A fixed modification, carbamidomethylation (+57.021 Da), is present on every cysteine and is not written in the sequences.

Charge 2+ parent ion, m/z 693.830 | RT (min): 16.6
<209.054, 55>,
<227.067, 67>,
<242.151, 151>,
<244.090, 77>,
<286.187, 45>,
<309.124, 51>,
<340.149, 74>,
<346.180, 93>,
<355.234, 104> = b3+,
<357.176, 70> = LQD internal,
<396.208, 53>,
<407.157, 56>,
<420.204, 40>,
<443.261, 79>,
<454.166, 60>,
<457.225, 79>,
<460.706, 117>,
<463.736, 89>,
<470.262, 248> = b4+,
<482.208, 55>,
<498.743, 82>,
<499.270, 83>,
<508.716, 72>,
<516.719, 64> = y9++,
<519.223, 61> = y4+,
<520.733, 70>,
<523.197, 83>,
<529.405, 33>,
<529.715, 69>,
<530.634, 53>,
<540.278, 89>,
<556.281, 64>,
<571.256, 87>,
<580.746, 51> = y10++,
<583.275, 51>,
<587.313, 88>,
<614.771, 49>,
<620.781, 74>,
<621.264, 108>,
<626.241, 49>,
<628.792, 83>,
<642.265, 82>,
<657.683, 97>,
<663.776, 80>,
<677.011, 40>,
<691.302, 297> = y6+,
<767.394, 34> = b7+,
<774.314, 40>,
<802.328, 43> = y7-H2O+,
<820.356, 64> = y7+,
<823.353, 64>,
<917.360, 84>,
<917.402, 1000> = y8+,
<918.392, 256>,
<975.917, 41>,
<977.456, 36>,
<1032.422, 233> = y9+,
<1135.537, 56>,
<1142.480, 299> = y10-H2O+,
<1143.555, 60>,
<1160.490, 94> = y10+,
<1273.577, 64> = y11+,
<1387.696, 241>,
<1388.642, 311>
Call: ILQDPEATDNDR - 0.99
Modified residues: none
Formula: C56H91N17O24
Calculated mass: 1385.6423 Da
Cleavages seen: 8 of 11
Source protein: Fumarate hydratase class I (fumB, Q57DG1)
Observed mass: 1385.645 Da
Order not shown by the fragments: D9-R12

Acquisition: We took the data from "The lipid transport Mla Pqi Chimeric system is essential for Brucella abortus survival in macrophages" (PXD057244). Sample from Brucella abortus. Proteins were proteolysed with trypsin. What were the spectra measured on? timsTOF Pro.